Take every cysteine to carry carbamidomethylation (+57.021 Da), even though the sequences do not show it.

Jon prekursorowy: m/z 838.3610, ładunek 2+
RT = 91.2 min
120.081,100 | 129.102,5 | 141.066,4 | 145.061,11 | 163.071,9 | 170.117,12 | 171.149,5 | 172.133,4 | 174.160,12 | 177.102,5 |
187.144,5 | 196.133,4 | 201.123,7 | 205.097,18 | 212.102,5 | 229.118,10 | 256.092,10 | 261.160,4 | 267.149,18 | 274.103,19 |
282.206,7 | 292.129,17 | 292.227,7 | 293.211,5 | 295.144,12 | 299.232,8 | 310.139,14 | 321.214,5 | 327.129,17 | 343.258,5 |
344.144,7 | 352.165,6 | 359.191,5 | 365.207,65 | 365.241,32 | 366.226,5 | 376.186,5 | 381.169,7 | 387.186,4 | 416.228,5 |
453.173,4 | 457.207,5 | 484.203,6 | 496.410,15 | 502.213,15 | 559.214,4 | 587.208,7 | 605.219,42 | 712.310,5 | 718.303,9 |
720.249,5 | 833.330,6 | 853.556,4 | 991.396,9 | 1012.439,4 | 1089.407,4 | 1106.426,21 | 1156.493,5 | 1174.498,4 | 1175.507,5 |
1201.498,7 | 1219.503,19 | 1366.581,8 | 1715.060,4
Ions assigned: y2 +GS (163.071), y3 +F (310.139), y4 +F (457.207), y10 (1174.498), b3 +ASD (274.103), b4 +L (387.186), b5 +D (502.213), b9 (991.396), b10 +D (1106.426), b11 +I (1219.503), b12 +F (1366.581), y2-H2O (145.061), y3-H2O (292.129), y10-H2O (1156.493), b2-H2O (141.066), b3-H2O (256.092), b5-H2O (484.203), b10-NH3 (1089.407), b11-H2O (1201.498), a4 (359.191), int FG-CO (177.102), int DL-CO (201.123), int FG (205.097), int PN (212.102), int DL (229.118), int IF (261.160), int FF-CO (267.149), int FF (295.144), int DPN (327.129), int DLD (344.144), int FFG (352.165), int DIF (376.186), int PNDYD (605.219), int PNDYDI (718.303), imm(F) (120.081), y10 13C (1175.507)
Sequences that fit:
- ASDLDPNDYDIFFGS	confident
Modified residues: none
Theoretical neutral mass: 1674.7049 Da
Protein's organism: Candida albicans
Measured neutral mass: 1674.707 Da
Cleavage: one end was not made by the enzyme
Order not shown by the fragments: A1-D3, P6-Y9, G14-S15

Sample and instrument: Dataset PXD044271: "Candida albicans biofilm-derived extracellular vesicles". Organism: Candida albicans. Proteomic identification of proteins carried by extracellular vesicles isolated from 48-h biofilms of Candida albicans, used to study the vesicles' roles in caspofungin tolerance, biofilm detachment and proteolytic activity. The deposited run covers vesicles from strain SC5314. The sample: strain: SC5314; material: biofilm-derived extracellular vesicles; medium: RPMI 1640 with HEPES; time: 48 h biofilm growth. The digesting enzyme was trypsin. MS instrument: Q Exactive HF.